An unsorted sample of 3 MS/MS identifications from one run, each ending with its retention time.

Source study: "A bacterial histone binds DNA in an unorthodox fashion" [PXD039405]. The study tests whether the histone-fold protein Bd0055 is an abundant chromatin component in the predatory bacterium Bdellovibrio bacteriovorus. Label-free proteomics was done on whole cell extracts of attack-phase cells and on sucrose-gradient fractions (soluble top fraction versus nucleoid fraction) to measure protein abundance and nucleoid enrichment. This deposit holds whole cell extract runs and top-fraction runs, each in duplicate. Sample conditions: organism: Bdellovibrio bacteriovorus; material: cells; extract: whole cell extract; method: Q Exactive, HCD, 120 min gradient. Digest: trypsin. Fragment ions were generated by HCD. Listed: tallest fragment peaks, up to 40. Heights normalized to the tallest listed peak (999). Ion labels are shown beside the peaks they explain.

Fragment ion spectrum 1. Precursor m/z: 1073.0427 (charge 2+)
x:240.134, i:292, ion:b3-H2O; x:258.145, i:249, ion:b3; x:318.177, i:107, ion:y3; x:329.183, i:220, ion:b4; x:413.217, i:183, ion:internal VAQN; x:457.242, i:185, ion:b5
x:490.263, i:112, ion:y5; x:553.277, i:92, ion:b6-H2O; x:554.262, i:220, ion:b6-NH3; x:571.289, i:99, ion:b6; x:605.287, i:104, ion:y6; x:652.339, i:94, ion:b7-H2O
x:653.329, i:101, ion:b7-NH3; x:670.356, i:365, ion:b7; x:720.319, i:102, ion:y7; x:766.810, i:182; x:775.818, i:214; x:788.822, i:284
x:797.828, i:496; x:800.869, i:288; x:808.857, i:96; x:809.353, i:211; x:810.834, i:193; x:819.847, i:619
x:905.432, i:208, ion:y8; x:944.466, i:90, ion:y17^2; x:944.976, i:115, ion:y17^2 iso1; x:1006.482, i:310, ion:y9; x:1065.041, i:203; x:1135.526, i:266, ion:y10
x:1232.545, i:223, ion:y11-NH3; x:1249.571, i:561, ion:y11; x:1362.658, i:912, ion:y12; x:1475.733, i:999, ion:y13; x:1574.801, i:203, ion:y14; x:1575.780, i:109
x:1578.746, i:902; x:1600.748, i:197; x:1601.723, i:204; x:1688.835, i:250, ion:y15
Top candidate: ASVAQNVILNETK(cam)DDATGNK [0.90]
Eluted at 74.6 min

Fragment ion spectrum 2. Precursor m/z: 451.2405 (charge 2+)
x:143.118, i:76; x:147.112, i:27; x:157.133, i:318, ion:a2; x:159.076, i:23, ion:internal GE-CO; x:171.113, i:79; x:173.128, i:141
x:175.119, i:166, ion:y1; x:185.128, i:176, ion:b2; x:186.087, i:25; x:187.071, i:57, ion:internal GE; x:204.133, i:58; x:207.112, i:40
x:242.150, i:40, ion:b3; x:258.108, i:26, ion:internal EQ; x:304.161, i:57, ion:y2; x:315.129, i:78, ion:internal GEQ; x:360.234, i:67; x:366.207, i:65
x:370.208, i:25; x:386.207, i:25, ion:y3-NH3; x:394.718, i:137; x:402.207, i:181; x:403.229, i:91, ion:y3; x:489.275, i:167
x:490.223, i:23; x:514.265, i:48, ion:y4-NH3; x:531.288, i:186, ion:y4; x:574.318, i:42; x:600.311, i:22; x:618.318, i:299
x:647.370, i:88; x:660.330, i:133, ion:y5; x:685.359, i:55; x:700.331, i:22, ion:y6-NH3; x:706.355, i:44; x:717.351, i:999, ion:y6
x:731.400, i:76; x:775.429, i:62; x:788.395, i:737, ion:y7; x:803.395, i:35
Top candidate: LAGEQVER [0.99]
Eluted at 40.1 min

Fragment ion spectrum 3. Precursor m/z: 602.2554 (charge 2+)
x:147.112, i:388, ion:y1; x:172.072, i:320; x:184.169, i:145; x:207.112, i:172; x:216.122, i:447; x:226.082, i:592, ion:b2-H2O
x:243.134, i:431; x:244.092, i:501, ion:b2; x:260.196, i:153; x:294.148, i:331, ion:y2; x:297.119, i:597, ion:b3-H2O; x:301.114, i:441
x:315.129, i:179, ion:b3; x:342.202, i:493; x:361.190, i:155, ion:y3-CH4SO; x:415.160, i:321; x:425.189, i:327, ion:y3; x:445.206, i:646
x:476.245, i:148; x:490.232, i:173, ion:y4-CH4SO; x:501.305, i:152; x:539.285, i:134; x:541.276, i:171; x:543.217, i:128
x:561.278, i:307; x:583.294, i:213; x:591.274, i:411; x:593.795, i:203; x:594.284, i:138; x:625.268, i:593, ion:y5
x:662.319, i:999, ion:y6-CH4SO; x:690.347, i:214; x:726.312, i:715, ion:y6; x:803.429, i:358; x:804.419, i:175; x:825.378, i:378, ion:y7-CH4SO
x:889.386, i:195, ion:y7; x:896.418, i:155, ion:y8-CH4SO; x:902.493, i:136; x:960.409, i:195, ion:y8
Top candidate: ENAYTAEMM(ox)K [0.90]; or ENAYTAEM(ox)MK [0.10]
Eluted at 54.1 min